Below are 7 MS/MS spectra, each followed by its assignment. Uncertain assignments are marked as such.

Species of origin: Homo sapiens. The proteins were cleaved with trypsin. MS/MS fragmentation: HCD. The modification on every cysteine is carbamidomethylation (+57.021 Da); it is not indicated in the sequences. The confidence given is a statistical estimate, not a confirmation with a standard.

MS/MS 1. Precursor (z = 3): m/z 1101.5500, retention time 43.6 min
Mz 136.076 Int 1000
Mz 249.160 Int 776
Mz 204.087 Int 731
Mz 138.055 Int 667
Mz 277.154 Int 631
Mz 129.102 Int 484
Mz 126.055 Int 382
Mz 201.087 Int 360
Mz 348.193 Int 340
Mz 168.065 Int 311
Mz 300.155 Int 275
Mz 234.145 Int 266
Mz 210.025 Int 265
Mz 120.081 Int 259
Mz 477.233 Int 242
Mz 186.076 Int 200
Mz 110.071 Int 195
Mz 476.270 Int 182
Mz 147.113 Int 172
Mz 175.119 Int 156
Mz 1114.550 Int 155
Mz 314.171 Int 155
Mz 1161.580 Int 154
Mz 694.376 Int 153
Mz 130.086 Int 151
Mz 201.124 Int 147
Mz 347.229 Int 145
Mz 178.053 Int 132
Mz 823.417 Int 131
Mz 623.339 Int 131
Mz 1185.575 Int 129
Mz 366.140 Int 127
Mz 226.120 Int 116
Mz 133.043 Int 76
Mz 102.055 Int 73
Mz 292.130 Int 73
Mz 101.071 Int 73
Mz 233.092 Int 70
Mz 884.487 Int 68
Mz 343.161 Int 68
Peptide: YLAEVAAGDDKKGIVDQSQQAYQEAFEISK as its M+1 isotope, probability 90%
Elemental formula: C145H225N37O51
Share of listed intensity explained: 63%
Source protein: 14-3-3 protein zeta/delta (YWHAZ, P63104)
Observed mass: 3301.628 Da (M+1 peak)
Order taken from the database: Y1-L2, V5-Q20, A21-Q23
Peak identities:
Mz 136.076 Int 1000 [immonium Y]
Mz 249.160 Int 776 [a(2)]
Mz 204.087 Int 731 [?]
Mz 138.055 Int 667 [?]
Mz 277.154 Int 631 [b(2)]
Mz 129.102 Int 484 [y(1)-H2O]
Mz 126.055 Int 382 [?]
Mz 201.087 Int 360 [internal AE]
Mz 348.193 Int 340 [b(3)]
Mz 168.065 Int 311 [?]
Mz 300.155 Int 275 [internal AEV]
Mz 234.145 Int 266 [y(2)]
Mz 210.025 Int 265 [?]
Mz 120.081 Int 259 [immonium F]
Mz 477.233 Int 242 [b(4)]
Mz 186.076 Int 200 [?]
Mz 110.071 Int 195 [?]
Mz 476.270 Int 182 [y(4)]
Mz 147.113 Int 172 [y(1)]
Mz 175.119 Int 156 [?]
Mz 1114.550 Int 155 [?]
Mz 314.171 Int 155 [internal LAE]
Mz 1161.580 Int 154 [?]
Mz 694.376 Int 153 [y(6)]
Mz 130.086 Int 151 [y(1)-NH3]
Mz 201.124 Int 147 [internal IS]
Mz 347.229 Int 145 [y(3)]
Mz 178.053 Int 132 [?]
Mz 823.417 Int 131 [y(7)]
Mz 623.339 Int 131 [y(5)]
Mz 1185.575 Int 129 [y(10)]
Mz 366.140 Int 127 [?]
Mz 226.120 Int 116 [?]
Mz 133.043 Int 76 [?]
Mz 102.055 Int 73 [immonium E]
Mz 292.130 Int 73 [internal YQ]
Mz 101.071 Int 73 [immonium Q]
Mz 233.092 Int 70 [?]
Mz 884.487 Int 68 [?]
Mz 343.161 Int 68 [internal VDQ]

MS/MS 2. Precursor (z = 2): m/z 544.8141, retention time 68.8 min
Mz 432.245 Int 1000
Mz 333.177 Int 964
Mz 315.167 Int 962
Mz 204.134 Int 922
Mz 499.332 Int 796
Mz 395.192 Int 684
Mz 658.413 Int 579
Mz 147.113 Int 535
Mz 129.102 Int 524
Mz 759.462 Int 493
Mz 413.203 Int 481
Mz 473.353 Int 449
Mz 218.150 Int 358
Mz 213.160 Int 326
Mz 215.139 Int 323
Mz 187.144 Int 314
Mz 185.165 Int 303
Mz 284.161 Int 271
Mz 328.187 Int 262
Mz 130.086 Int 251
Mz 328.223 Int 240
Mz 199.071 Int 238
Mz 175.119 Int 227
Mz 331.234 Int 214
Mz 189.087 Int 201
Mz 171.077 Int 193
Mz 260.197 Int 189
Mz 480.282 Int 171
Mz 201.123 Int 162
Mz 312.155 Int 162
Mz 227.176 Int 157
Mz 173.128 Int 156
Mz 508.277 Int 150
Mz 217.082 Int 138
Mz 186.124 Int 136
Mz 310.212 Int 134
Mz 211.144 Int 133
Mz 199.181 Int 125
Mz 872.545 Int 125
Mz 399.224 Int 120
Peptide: ESLTLIVEGK, probability 99%
Elemental formula: C48H85N11O17
Error: +1.1 ppm
Share of listed intensity explained: 71%
Source protein: CD166 antigen (ALCAM, Q13740)
Observed mass: 1087.614 Da
Order taken from the database: E1-S2
Peak identities:
Mz 432.245 Int 1000 [y(4)]
Mz 333.177 Int 964 [y(3)]
Mz 315.167 Int 962 [y(3)-H2O]
Mz 204.134 Int 922 [y(2)]
Mz 499.332 Int 796 [?]
Mz 395.192 Int 684 [?]
Mz 658.413 Int 579 [y(6)]
Mz 147.113 Int 535 [y(1)]
Mz 129.102 Int 524 [y(1)-H2O]
Mz 759.462 Int 493 [y(7)]
Mz 413.203 Int 481 [b(4)-H2O]
Mz 473.353 Int 449 [?]
Mz 218.150 Int 358 [?]
Mz 213.160 Int 326 [internal IV]
Mz 215.139 Int 323 [internal LT]
Mz 187.144 Int 314 [internal LT-CO]
Mz 185.165 Int 303 [internal IV-CO]
Mz 284.161 Int 271 [?]
Mz 328.187 Int 262 [?]
Mz 130.086 Int 251 [y(1)-NH3]
Mz 328.223 Int 240 [internal LTL]
Mz 199.071 Int 238 [b(2)-H2O]
Mz 175.119 Int 227 [?]
Mz 331.234 Int 214 [?]
Mz 189.087 Int 201 [a(2)]
Mz 171.077 Int 193 [?]
Mz 260.197 Int 189 [?]
Mz 480.282 Int 171 [?]
Mz 201.123 Int 162 [internal SL]
Mz 312.155 Int 162 [b(3)-H2O]
Mz 227.176 Int 157 [internal LI]
Mz 173.128 Int 156 [internal SL-CO]
Mz 508.277 Int 150 [?]
Mz 217.082 Int 138 [b(2)]
Mz 186.124 Int 136 [y(2)-H2O]
Mz 310.212 Int 134 [internal LTL-H2O]
Mz 211.144 Int 133 [?]
Mz 199.181 Int 125 [internal LI-CO]
Mz 872.545 Int 125 [y(8)]
Mz 399.224 Int 120 [internal IVEG]

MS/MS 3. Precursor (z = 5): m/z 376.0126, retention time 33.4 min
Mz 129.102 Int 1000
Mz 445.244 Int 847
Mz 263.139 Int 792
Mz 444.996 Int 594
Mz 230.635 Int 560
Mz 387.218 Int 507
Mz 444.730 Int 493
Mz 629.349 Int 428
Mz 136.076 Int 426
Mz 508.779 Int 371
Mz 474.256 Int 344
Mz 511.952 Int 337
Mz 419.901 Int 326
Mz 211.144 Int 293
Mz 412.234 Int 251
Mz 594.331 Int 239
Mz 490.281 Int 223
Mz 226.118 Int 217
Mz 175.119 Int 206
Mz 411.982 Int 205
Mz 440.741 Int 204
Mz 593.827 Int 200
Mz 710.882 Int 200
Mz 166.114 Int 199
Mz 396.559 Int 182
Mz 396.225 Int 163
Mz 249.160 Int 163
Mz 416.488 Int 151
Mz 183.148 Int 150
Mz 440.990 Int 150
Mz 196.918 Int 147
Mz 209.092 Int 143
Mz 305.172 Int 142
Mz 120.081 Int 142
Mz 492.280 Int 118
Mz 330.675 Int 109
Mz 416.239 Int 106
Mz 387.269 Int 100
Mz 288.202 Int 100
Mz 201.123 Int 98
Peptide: VDKLYAGLKDLAEERR, probability 99%
Elemental formula: C82H138N24O26
Error: +2.8 ppm
Share of listed intensity explained: 46%
Source protein: Spectrin beta chain, non-erythrocytic 1 (SPTBN1, Q01082)
Observed mass: 1875.027 Da
Order taken from the database: V1-K3, G7-L8, A12-E13
Peak identities:
Mz 129.102 Int 1000 [?]
Mz 445.244 Int 847 [?]
Mz 263.139 Int 792 [?]
Mz 444.996 Int 594 [?]
Mz 230.635 Int 560 [y(3) 2+]
Mz 387.218 Int 507 [y(6) 2+]
Mz 444.730 Int 493 [y(7) 2+]
Mz 629.349 Int 428 [y(11) 2+]
Mz 136.076 Int 426 [immonium Y]
Mz 508.779 Int 371 [y(8) 2+]
Mz 474.256 Int 344 [y(12) 3+]
Mz 511.952 Int 337 [y(13) 3+]
Mz 419.901 Int 326 [y(11) 3+]
Mz 211.144 Int 293 [?]
Mz 412.234 Int 251 [?]
Mz 594.331 Int 239 [y(10) 2+ iso1]
Mz 490.281 Int 223 [?]
Mz 226.118 Int 217 [?]
Mz 175.119 Int 206 [y(1)]
Mz 411.982 Int 205 [?]
Mz 440.741 Int 204 [?]
Mz 593.827 Int 200 [y(10) 2+]
Mz 710.882 Int 200 [y(12) 2+]
Mz 166.114 Int 199 [y(2) 2+]
Mz 396.559 Int 182 [y(10) 3+ iso1]
Mz 396.225 Int 163 [y(10) 3+]
Mz 249.160 Int 163 [?]
Mz 416.488 Int 151 [?]
Mz 183.148 Int 150 [?]
Mz 440.990 Int 150 [?]
Mz 196.918 Int 147 [?]
Mz 209.092 Int 143 [?]
Mz 305.172 Int 142 [?]
Mz 120.081 Int 142 [?]
Mz 492.280 Int 118 [?]
Mz 330.675 Int 109 [y(5) 2+]
Mz 416.239 Int 106 [?]
Mz 387.269 Int 100 [?]
Mz 288.202 Int 100 [?]
Mz 201.123 Int 98 [?]

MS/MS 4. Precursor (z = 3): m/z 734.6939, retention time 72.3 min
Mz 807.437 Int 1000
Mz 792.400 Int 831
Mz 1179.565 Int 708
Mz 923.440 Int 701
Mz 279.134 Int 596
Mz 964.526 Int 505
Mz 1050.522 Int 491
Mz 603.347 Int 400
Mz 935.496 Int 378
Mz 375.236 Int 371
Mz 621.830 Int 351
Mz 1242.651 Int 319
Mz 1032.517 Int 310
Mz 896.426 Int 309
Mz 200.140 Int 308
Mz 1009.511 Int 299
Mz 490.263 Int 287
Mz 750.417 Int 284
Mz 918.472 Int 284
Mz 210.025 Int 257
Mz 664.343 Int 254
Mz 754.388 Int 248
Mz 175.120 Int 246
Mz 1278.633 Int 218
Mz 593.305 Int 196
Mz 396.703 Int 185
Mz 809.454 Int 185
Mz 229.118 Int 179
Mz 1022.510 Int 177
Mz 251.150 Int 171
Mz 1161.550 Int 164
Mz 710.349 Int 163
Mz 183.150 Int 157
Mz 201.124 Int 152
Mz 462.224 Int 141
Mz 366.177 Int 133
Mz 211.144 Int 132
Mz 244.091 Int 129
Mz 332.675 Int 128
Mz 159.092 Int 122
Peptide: LHDINAQMVEDQGFLDSLR as its M+1 isotope, probability 90%
Elemental formula: C94H149N27O32S
Share of listed intensity explained: 68%
Source protein: AP-2 complex subunit beta (AP2B1, P63010)
Observed mass: 2201.060 Da (M+1 peak)
Order taken from the database: L1-H2, I4-N5, S17-L18
Peak identities:
Mz 807.437 Int 1000 [y(7)]
Mz 792.400 Int 831 [b(7)]
Mz 1179.565 Int 708 [y(10)]
Mz 923.440 Int 701 [b(8)]
Mz 279.134 Int 596 [?]
Mz 964.526 Int 505 [?]
Mz 1050.522 Int 491 [y(9)]
Mz 603.347 Int 400 [y(5)]
Mz 935.496 Int 378 [y(8)]
Mz 375.236 Int 371 [y(3)]
Mz 621.830 Int 351 [?]
Mz 1242.651 Int 319 [?]
Mz 1032.517 Int 310 [y(9)-H2O]
Mz 896.426 Int 309 [?]
Mz 200.140 Int 308 [?]
Mz 1009.511 Int 299 [?]
Mz 490.263 Int 287 [y(4)]
Mz 750.417 Int 284 [y(6)]
Mz 918.472 Int 284 [y(8)-NH3]
Mz 210.025 Int 257 [?]
Mz 664.343 Int 254 [b(6)]
Mz 754.388 Int 248 [?]
Mz 175.120 Int 246 [y(1)]
Mz 1278.633 Int 218 [y(11)]
Mz 593.305 Int 196 [b(5)]
Mz 396.703 Int 185 [b(7) 2+]
Mz 809.454 Int 185 [?]
Mz 229.118 Int 179 [internal DI]
Mz 1022.510 Int 177 [b(9)]
Mz 251.150 Int 171 [b(2)]
Mz 1161.550 Int 164 [y(10)-H2O]
Mz 710.349 Int 163 [?]
Mz 183.150 Int 157 [?]
Mz 201.124 Int 152 [internal SL]
Mz 462.224 Int 141 [b(8) 2+]
Mz 366.177 Int 133 [b(3)]
Mz 211.144 Int 132 [?]
Mz 244.091 Int 129 [internal DQ]
Mz 332.675 Int 128 [b(6) 2+]
Mz 159.092 Int 122 [?]

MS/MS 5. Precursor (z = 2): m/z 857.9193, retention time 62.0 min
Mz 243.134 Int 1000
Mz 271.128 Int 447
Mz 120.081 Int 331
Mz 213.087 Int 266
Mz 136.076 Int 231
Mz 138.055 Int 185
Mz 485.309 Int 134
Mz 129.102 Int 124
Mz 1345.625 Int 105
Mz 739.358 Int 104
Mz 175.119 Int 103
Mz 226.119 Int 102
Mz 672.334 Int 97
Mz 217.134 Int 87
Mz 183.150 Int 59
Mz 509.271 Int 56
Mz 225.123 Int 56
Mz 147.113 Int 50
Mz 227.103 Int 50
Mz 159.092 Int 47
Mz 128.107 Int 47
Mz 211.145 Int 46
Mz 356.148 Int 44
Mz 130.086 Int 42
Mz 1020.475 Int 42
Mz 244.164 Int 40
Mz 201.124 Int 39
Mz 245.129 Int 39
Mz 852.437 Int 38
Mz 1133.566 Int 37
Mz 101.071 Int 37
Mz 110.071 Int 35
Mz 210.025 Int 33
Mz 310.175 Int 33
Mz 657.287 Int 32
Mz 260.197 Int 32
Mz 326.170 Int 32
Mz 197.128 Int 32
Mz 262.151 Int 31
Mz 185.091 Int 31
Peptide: [Acetyl]-DLVPDLSNFYAQYK, probability 99%
Elemental formula: C80H115N17O25
Error: -0.6 ppm
Share of listed intensity explained: 67%
Source protein: Succinate dehydrogenase [ubiquinone] iron-sulfur subunit, mitochondrial (SDHB, P21912)
Observed mass: 1713.824 Da
Order taken from the database: D1-L2, V3-D5, S7-F9, A11-Q12
Peak identities:
Mz 243.134 Int 1000 [a(2)]
Mz 271.128 Int 447 [b(2)]
Mz 120.081 Int 331 [immonium F]
Mz 213.087 Int 266 [internal PD]
Mz 136.076 Int 231 [immonium Y]
Mz 138.055 Int 185 [?]
Mz 485.309 Int 134 [?]
Mz 129.102 Int 124 [y(1)-H2O]
Mz 1345.625 Int 105 [?]
Mz 739.358 Int 104 [?]
Mz 175.119 Int 103 [?]
Mz 226.119 Int 102 [?]
Mz 672.334 Int 97 [y(5)]
Mz 217.134 Int 87 [?]
Mz 183.150 Int 59 [?]
Mz 509.271 Int 56 [y(4)]
Mz 225.123 Int 56 [?]
Mz 147.113 Int 50 [y(1)]
Mz 227.103 Int 50 [?]
Mz 159.092 Int 47 [?]
Mz 128.107 Int 47 [?]
Mz 211.145 Int 46 [?]
Mz 356.148 Int 44 [?]
Mz 130.086 Int 42 [y(1)-NH3]
Mz 1020.475 Int 42 [y(8)]
Mz 244.164 Int 40 [?]
Mz 201.124 Int 39 [internal LS]
Mz 245.129 Int 39 [?]
Mz 852.437 Int 38 [?]
Mz 1133.566 Int 37 [y(9)]
Mz 101.071 Int 37 [immonium Q]
Mz 110.071 Int 35 [?]
Mz 210.025 Int 33 [?]
Mz 310.175 Int 33 [y(2)]
Mz 657.287 Int 32 [?]
Mz 260.197 Int 32 [?]
Mz 326.170 Int 32 [internal PDL]
Mz 197.128 Int 32 [internal VP]
Mz 262.151 Int 31 [?]
Mz 185.091 Int 31 [internal PD-CO]

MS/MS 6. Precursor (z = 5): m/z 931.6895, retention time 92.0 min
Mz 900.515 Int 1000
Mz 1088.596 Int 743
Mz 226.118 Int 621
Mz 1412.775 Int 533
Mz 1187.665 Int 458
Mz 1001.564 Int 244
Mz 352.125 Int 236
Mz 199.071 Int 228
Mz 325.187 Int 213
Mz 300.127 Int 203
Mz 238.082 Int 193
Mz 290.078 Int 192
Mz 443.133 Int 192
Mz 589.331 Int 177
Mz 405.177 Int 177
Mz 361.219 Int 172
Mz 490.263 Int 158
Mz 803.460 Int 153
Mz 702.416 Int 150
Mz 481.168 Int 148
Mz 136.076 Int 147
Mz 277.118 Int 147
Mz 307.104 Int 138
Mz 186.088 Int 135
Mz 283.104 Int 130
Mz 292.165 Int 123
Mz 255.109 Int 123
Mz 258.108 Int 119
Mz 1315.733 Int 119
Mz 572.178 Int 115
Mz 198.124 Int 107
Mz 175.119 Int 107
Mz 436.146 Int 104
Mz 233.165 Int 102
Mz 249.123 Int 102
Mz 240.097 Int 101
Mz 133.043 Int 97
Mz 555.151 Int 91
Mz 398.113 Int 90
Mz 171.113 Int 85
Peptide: [Acetyl]-QNCELFEQLGEYKFQNALLVRYTKKVPQVSTPTLVEVSR, probability 90%
Elemental formula: C209H333N55O63S
Error: -3.3 ppm
Share of listed intensity explained: 75%
Source protein: Albumin (ALB, P02768)
Observed mass: 4653.411 Da
Order taken from the database: Q1-V26, V37-S38
Peak identities:
Mz 900.515 Int 1000 [y(8)]
Mz 1088.596 Int 743 [y(10)]
Mz 226.118 Int 621 [internal PQ]
Mz 1412.775 Int 533 [y(13)]
Mz 1187.665 Int 458 [y(11)]
Mz 1001.564 Int 244 [y(9)]
Mz 352.125 Int 236 [?]
Mz 199.071 Int 228 [?]
Mz 325.187 Int 213 [internal VPQ]
Mz 300.127 Int 203 [?]
Mz 238.082 Int 193 [?]
Mz 290.078 Int 192 [internal CE]
Mz 443.133 Int 192 [?]
Mz 589.331 Int 177 [y(5)]
Mz 405.177 Int 177 [internal FEQ]
Mz 361.219 Int 172 [y(3)]
Mz 490.263 Int 158 [y(4)]
Mz 803.460 Int 153 [y(7)]
Mz 702.416 Int 150 [y(6)]
Mz 481.168 Int 148 [?]
Mz 136.076 Int 147 [immonium Y]
Mz 277.118 Int 147 [internal FE]
Mz 307.104 Int 138 [?]
Mz 186.088 Int 135 [internal NA]
Mz 283.104 Int 130 [?]
Mz 292.165 Int 123 [internal YK]
Mz 255.109 Int 123 [?]
Mz 258.108 Int 119 [internal EQ]
Mz 1315.733 Int 119 [y(12)]
Mz 572.178 Int 115 [?]
Mz 198.124 Int 107 [internal PQ-CO]
Mz 175.119 Int 107 [y(1)]
Mz 436.146 Int 104 [?]
Mz 233.165 Int 102 [?]
Mz 249.123 Int 102 [internal FE-CO]
Mz 240.097 Int 101 [internal EQ-H2O]
Mz 133.043 Int 97 [immonium C(cam)]
Mz 555.151 Int 91 [?]
Mz 398.113 Int 90 [?]
Mz 171.113 Int 85 [internal LG]

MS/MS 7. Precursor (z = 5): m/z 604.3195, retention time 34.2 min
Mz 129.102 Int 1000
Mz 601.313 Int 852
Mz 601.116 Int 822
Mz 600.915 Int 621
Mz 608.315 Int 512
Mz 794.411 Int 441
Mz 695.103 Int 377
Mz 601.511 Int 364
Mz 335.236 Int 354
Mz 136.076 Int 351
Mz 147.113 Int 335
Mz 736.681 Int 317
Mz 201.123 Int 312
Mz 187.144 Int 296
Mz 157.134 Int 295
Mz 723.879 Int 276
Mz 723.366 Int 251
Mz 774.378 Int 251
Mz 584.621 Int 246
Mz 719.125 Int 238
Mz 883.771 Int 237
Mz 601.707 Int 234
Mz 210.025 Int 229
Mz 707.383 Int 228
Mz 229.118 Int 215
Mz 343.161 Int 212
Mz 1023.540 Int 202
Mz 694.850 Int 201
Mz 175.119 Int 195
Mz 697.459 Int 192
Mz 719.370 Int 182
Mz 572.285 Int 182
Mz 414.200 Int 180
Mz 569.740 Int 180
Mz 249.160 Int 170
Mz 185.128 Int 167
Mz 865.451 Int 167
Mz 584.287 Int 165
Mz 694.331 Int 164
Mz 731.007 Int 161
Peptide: KLKDVLLQVDDERRNAEQYKDQADK, probability 60%
Observed mass: 3016.561 Da
Peak identities:
Mz 129.102 Int 1000 [y(1)-H2O]
Mz 601.313 Int 852 [p-NH3 5+ iso2]
Mz 601.116 Int 822 [p-NH3 5+ iso1]
Mz 600.915 Int 621 [p-NH3 5+]
Mz 608.315 Int 512 [?]
Mz 794.411 Int 441 [?]
Mz 695.103 Int 377 [?]
Mz 601.511 Int 364 [p-NH3 5+ iso3]
Mz 335.236 Int 354 [?]
Mz 136.076 Int 351 [immonium Y]
Mz 147.113 Int 335 [y(1)]
Mz 736.681 Int 317 [y(18) 3+]
Mz 201.123 Int 312 [?]
Mz 187.144 Int 296 [?]
Mz 157.134 Int 295 [?]
Mz 723.879 Int 276 [?]
Mz 723.366 Int 251 [?]
Mz 774.378 Int 251 [y(19) 3+]
Mz 584.621 Int 246 [y(14) 3+ iso1]
Mz 719.125 Int 238 [?]
Mz 883.771 Int 237 [?]
Mz 601.707 Int 234 [?]
Mz 210.025 Int 229 [?]
Mz 707.383 Int 228 [?]
Mz 229.118 Int 215 [?]
Mz 343.161 Int 212 [?]
Mz 1023.540 Int 202 [?]
Mz 694.850 Int 201 [?]
Mz 175.119 Int 195 [?]
Mz 697.459 Int 192 [b(6)]
Mz 719.370 Int 182 [?]
Mz 572.285 Int 182 [?]
Mz 414.200 Int 180 [?]
Mz 569.740 Int 180 [?]
Mz 249.160 Int 170 [?]
Mz 185.128 Int 167 [?]
Mz 865.451 Int 167 [?]
Mz 584.287 Int 165 [y(14) 3+]
Mz 694.331 Int 164 [?]
Mz 731.007 Int 161 [?]